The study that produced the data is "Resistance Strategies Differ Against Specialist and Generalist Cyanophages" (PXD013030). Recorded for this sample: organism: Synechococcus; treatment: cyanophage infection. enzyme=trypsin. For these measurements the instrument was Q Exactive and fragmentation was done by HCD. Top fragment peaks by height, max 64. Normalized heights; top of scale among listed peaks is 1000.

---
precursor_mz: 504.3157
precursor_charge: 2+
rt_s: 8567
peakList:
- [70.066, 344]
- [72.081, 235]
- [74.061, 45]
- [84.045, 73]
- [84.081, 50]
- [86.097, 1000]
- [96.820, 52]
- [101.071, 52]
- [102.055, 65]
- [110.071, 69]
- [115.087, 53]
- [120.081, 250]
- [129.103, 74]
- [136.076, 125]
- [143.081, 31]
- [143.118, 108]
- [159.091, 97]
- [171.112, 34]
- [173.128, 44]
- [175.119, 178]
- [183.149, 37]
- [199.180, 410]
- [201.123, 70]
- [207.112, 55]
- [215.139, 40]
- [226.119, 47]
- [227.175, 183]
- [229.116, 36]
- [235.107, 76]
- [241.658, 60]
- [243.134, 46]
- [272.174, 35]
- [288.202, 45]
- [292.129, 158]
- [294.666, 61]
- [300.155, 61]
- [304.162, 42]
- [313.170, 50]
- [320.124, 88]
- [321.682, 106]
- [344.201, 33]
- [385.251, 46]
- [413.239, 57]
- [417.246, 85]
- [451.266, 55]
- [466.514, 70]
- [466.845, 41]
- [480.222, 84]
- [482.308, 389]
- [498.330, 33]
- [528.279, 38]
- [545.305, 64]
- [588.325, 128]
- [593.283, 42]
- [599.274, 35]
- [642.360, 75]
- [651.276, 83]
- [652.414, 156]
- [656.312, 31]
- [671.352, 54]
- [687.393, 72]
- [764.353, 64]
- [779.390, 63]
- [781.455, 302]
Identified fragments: 175.12 y1, 288.20 y2, 385.25 y3, 482.31 y4, 241.66 y4++, 652.41 y6, 781.46 y7, 227.18 b2, 413.24 b4, 199.18 a2, 143.12 internal-GL-CO, 171.11 internal-GL, 215.14 internal-LE-CO, 243.13 internal-LE, 300.16 internal-LEG, 70.07 imm(P), 84.05 imm(E-H2O), 86.10 imm(L/I), 102.06 imm(E)
Best hit: LLEGLPPIR [firm]
Modified residues: none; Error: -0.7 ppm; Bond coverage: 7 of 8; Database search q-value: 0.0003; Precursor neutral mass: 1006.617 Da